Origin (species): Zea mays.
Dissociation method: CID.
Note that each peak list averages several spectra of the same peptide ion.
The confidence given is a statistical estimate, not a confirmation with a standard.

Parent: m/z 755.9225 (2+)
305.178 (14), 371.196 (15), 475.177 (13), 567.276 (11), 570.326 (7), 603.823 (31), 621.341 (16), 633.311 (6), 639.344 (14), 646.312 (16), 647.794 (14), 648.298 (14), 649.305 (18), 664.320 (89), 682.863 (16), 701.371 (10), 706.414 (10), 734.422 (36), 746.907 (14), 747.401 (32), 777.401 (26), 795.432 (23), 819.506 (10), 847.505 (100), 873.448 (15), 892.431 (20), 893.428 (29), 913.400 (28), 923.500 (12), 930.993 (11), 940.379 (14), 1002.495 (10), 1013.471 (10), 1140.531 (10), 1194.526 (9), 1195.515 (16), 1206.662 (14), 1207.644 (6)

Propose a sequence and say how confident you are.
RVDLHLLPFDASK (99%)

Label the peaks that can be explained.
m/z 305.178: y3
m/z 371.196: b3
m/z 567.276: y5
m/z 603.823: b10++
m/z 621.341: b5
m/z 639.344: b11++
m/z 646.312: y6-H2O
m/z 664.320: y6
m/z 682.863: b12++
m/z 734.422: b6
m/z 746.907: prec-H2O++
m/z 747.401: prec-NH3++
m/z 777.401: y7
m/z 819.506: a7
m/z 847.505: b7
m/z 873.448: y8-NH3
m/z 1206.662: b10

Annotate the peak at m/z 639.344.
m/z 639.344 is b11++: the first 11 residues (RVDLHLLPFDA), charge 2+.

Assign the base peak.
Assignment for m/z 847.505: b7, i.e. the first 7 residues (RVDLHLL), charge 1+.

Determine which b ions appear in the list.
b3, b5, b6, b7, b10, b11 and b12.